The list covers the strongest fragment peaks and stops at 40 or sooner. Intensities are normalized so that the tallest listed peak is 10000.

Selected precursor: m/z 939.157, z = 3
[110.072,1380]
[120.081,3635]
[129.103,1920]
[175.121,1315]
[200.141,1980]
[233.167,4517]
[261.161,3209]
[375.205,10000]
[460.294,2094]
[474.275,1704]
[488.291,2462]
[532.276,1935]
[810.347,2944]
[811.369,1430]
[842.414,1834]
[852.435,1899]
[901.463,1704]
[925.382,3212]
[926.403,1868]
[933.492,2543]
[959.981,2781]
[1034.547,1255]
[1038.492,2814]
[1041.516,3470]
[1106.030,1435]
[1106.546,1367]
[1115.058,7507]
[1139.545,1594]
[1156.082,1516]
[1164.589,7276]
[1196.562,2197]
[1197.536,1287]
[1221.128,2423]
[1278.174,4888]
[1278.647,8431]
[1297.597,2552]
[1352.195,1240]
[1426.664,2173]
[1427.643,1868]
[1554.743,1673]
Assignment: LFNIVFYHVKKETGTIDYDEVER - 0.99
Elemental formula: C130H195N31O39 | Monoisotopic mass: 2814.4228 Da | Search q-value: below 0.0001 | Protein: Serine hydroxymethyltransferase (glyA, A0A4P6HII6) | Residues: 135-157 | Residues whose order the peaks leave open: V9-K10, D17-D19, E20-E22
Identified fragments:
| m/z | ion |
|---|---|
| 375.21 | b3 |
| 1115.06 | y18(2+) |
| 1164.59 | y19(2+) |
| 1278.17 | y21(2+) |
| 233.17 | a2 |
| 120.08 | Imm-F |
| 1041.52 | y17(2+) |
| 925.38 | y7 |
| 261.16 | b2 |
| 1038.49 | y8 |
| 959.98 | y16(2+) |
| 1297.60 | y11 |
| 933.49 | precursor-NH3(3+) |
| 488.29 | b4 |
| 1221.13 | y20(2+) |
| 1196.56 | y10 |
| 1426.66 | y12 |
| 460.29 | a4 |
| 532.28 | y4 |
| 852.44 | y21(3+) |
| 474.28 | int FNIV |
| 901.46 | y22(3+) |
| 1554.74 | y13 |
| 1139.55 | y9 |
| 1156.08 | y19-NH3(2+) |
| 1106.03 | y18-H2O(2+) |
| 110.07 | Imm-H |
| 1106.55 | y18-NH3(2+) |
| 175.12 | y1 |
| 1034.55 | b8 |

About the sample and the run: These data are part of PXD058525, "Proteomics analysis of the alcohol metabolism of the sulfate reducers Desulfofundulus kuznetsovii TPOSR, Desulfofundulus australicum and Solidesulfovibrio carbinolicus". Conditions of this sample: material: cells; genotype: wild type; treatment: electron donor: ethanol; dose: 20 mM; medium: sulfate basal medium with cobalt and vitamin B12; time: mid-exponential phase. Proteolysis: trypsin. Fragment spectra were generated by HCD and measured on Orbitrap Exploris 480.